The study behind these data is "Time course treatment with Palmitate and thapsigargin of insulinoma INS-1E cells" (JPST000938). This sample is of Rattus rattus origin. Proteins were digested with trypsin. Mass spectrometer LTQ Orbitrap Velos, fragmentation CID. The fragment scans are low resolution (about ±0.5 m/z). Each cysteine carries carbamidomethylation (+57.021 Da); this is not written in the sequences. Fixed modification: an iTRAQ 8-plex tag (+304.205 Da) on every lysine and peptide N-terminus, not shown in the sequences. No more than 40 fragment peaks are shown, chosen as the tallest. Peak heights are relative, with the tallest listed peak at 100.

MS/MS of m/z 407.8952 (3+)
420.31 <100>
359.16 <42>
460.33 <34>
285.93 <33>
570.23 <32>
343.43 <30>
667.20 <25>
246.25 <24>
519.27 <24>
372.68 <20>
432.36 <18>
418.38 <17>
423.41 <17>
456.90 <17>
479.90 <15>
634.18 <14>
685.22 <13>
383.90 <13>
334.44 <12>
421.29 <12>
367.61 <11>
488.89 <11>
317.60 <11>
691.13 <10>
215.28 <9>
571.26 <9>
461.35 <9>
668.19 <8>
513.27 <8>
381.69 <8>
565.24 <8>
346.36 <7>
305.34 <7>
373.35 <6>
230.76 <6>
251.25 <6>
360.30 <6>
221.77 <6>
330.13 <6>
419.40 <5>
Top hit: DVDGATLAR
Confidence in the match: confident
Formula: C44[13C]7H88N15[15N]O18
Theoretical neutral mass: 1220.6668 Da
Intensity explained: 56%
Bonds covered: 7 of 8
Labelled peaks:
m/z 246.25: y2 +AR
m/z 359.16: y3 +L
m/z 460.33: y4 +T
m/z 230.76: y4(2+)
m/z 420.31: b1 +D
m/z 519.27: b2 +V
m/z 634.18: b3 +D
m/z 346.36: b4(2+) +G
m/z 381.69: b5(2+) +A
m/z 432.36: b6(2+) +T
m/z 488.89: b7(2+) +L
m/z 221.77: y4-18(2+)
m/z 372.68: b5-18(2+)
m/z 423.41: b6-18(2+)
m/z 479.90: b7-18(2+)
m/z 360.30: y3 M+1
m/z 421.29: b1 M+1
m/z 461.35: y4 M+1